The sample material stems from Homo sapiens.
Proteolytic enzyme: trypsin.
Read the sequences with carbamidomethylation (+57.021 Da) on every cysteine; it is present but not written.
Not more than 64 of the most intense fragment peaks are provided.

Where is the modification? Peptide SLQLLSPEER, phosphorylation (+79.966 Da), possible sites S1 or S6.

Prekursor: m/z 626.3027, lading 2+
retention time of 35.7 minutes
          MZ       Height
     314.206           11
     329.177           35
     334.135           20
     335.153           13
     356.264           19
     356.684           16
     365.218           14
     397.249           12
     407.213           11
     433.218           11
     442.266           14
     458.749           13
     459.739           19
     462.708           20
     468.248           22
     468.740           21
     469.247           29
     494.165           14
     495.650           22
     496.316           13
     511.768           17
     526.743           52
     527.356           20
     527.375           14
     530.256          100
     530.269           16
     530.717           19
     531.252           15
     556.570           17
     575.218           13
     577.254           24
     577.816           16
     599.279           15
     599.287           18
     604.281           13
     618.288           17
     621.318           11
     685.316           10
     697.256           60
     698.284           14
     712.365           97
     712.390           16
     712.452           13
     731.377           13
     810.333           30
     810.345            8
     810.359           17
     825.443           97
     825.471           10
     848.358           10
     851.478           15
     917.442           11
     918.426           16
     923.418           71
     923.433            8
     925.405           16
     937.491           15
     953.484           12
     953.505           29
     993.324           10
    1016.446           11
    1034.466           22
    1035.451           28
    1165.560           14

Judged by b3 at 329.177, y5 at 697.256 and y7 at 923.418, the fit is to S6 and not to S1. The site is S6, that is, SLQLLS[+79.9663]PEER.

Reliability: very strong
Explained peaks: 329.177 b3, 356.684 y6-H3PO4++, 442.266 b4, 530.256 y4, 599.279 y5-H3PO4, 697.256 y5, 712.365 y6-H3PO4, 810.345 y6, 825.443 y7-H3PO4, 923.418 y7, 953.505 y8-H3PO4, 1034.466 y8-NH3